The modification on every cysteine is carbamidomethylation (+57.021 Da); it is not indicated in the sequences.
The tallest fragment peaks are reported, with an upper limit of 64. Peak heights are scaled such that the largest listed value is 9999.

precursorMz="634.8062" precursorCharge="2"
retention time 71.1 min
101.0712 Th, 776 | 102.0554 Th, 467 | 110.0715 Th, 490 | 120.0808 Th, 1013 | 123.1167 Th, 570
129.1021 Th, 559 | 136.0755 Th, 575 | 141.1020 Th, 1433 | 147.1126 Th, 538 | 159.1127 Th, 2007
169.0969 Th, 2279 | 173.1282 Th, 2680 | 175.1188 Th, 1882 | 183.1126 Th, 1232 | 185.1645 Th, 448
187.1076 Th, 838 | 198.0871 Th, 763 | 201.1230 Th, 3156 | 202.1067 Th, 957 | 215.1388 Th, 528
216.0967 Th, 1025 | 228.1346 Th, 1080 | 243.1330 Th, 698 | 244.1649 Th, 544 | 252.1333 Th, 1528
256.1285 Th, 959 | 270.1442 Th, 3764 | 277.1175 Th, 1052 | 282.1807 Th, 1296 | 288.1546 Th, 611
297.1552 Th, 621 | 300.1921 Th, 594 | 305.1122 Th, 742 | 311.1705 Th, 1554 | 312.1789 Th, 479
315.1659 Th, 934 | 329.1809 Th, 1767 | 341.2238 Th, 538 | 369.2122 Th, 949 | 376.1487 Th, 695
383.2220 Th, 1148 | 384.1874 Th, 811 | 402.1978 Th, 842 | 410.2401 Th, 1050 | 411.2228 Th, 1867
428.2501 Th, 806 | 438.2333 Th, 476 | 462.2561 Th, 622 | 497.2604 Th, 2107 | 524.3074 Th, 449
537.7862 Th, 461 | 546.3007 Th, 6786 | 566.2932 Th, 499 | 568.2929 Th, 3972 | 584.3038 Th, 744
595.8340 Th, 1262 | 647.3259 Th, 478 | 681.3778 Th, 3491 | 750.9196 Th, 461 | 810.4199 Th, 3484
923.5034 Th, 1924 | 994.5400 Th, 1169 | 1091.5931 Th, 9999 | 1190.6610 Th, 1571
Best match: none found

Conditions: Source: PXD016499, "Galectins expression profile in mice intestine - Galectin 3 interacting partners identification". The biological source of the sample is Mus musculus. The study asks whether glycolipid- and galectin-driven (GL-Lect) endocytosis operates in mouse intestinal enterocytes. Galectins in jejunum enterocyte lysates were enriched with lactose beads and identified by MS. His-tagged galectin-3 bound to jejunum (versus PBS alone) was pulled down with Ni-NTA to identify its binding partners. Conditions of this sample: strain: C57BL/6; material: jejunum enterocytes. Proteins were cut into peptides with trypsin. The spectra were recorded with HCD fragmentation.